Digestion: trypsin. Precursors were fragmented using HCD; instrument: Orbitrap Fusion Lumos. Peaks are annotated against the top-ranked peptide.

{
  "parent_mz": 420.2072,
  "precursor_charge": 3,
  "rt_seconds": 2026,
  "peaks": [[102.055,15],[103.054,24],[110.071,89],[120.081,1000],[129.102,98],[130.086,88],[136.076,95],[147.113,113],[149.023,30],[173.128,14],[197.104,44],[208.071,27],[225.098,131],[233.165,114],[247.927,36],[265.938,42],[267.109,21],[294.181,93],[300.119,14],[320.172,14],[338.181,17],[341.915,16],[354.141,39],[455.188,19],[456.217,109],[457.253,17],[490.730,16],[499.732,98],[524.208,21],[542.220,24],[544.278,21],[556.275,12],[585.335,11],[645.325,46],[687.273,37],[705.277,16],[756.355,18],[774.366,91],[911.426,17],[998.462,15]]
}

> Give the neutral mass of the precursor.
1257.600 Da, where the mass equals 3 times (m/z − 1.00728).

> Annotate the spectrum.
imm F	120.08
int(SH)	225.10
a2+	233.17
y1+	147.11
y7++	456.22
y8++	499.73
y1-H2O+	129.10
imm Y	136.08
y2+	294.18
y6+	774.37
imm H	110.07
y1-NH3+	130.09
y5+	645.33
int(SH-CO)	197.10
int(SHE)	354.14
int(HE)	267.11
y4+	544.28
int(SHET)	455.19
y6-H2O+	756.36
int(ISH)	338.18
y7+	911.43
y8-H2O++	490.73
imm E	102.06
y8+	998.46
int(ISH-H2O)	320.17
y9++	556.28

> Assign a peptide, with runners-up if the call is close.
1. FISHETSYFK	firm, 99%